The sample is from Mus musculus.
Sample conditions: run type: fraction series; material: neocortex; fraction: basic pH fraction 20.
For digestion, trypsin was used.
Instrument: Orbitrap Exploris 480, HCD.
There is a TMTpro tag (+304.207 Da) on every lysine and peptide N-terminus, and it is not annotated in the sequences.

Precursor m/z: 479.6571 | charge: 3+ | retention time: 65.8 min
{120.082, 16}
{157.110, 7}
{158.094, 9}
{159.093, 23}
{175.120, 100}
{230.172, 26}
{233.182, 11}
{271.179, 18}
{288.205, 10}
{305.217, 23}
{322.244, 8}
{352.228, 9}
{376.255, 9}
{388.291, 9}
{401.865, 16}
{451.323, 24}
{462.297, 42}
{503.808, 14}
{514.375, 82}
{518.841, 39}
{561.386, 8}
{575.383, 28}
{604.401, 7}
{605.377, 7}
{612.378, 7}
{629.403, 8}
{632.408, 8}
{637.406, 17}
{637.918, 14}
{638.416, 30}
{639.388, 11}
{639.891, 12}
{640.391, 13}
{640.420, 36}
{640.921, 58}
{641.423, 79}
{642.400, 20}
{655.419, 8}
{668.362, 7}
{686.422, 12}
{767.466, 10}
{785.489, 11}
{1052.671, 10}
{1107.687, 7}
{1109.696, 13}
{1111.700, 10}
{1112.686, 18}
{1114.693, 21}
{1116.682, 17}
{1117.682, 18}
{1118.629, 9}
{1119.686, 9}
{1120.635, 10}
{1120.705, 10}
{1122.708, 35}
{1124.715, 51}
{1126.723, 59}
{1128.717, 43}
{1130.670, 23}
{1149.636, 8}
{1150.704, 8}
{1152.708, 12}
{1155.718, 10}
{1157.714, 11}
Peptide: AKDLILR
Confidence: 98%
Elemental formula: C53[13C]14H119N13[15N]4O16; Monoisotopic mass: 1435.9372 Da; Intensity explained: 29%; Cleavages seen: 6 of 6; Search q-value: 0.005; Protein match: Serine/threonine-protein kinase 38-like (Stk38l, Q7TSE6)
Annotated peaks:
{120.082, 16} = unassigned
{157.110, 7} = y1-H2O
{158.094, 9} = y1-NH3
{159.093, 23} = unassigned
{175.120, 100} = y1
{230.172, 26} = unassigned
{233.182, 11} = unassigned
{271.179, 18} = y2-NH3
{288.205, 10} = y2
{305.217, 23} = whole tag
{322.244, 8} = unassigned
{352.228, 9} = unassigned
{376.255, 9} = b1
{388.291, 9} = unassigned
{401.865, 16} = unassigned
{451.323, 24} = unassigned
{462.297, 42} = b3(2+)
{503.808, 14} = unassigned
{514.375, 82} = y4
{518.841, 39} = b4(2+)
{561.386, 8} = unassigned
{575.383, 28} = b5(2+)
{604.401, 7} = unassigned
{605.377, 7} = unassigned
{612.378, 7} = y5-NH3
{629.403, 8} = y5
{632.408, 8} = unassigned
{637.406, 17} = unassigned
{637.918, 14} = unassigned
{638.416, 30} = unassigned
{639.388, 11} = unassigned
{639.891, 12} = unassigned
{640.391, 13} = unassigned
{640.420, 36} = unassigned
{640.921, 58} = unassigned
{641.423, 79} = unassigned
{642.400, 20} = unassigned
{655.419, 8} = unassigned
{668.362, 7} = unassigned
{686.422, 12} = unassigned
{767.466, 10} = unassigned
{785.489, 11} = unassigned
{1052.671, 10} = unassigned
{1107.687, 7} = unassigned
{1109.696, 13} = unassigned
{1111.700, 10} = unassigned
{1112.686, 18} = unassigned
{1114.693, 21} = unassigned
{1116.682, 17} = unassigned
{1117.682, 18} = unassigned
{1118.629, 9} = unassigned
{1119.686, 9} = unassigned
{1120.635, 10} = unassigned
{1120.705, 10} = unassigned
{1122.708, 35} = unassigned
{1124.715, 51} = unassigned
{1126.723, 59} = unassigned
{1128.717, 43} = unassigned
{1130.670, 23} = unassigned
{1149.636, 8} = unassigned
{1150.704, 8} = unassigned
{1152.708, 12} = unassigned
{1155.718, 10} = unassigned
{1157.714, 11} = unassigned